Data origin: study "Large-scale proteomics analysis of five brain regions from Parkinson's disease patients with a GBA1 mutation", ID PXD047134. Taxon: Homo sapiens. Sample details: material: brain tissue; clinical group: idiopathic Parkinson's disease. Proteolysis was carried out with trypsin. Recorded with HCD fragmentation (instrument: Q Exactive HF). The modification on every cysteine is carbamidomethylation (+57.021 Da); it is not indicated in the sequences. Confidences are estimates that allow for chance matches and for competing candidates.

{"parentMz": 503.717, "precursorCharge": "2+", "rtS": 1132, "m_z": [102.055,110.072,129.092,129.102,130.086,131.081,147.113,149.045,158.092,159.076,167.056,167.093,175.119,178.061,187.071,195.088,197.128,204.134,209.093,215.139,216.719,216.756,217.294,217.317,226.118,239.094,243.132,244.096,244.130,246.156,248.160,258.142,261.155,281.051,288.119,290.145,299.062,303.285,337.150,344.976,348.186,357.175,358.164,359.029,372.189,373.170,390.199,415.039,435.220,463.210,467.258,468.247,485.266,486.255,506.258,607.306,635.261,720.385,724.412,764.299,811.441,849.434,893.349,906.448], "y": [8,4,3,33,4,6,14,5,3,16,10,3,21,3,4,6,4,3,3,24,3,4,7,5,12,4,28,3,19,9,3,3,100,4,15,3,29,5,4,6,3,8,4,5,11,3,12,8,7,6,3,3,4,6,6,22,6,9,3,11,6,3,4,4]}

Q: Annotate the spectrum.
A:
mz,ion
175.119,y1
246.156,y2
463.210,y4
635.261,y6
764.299,y7
893.349,y8
243.132,b2
158.092,y1-NH3
215.139,a2
102.055,imm. E

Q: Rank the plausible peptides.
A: {"LEEGDGCAR": "99%"}

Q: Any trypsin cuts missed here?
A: Zero.

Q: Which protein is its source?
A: Isoform 2 of Alpha-adducin (ADD1, P35611-2), residues 618 to 626; number of other genes with the same peptide: 1.

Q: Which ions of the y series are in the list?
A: y1, y2, y4, y6, y7 and y8.

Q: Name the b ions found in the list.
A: b2.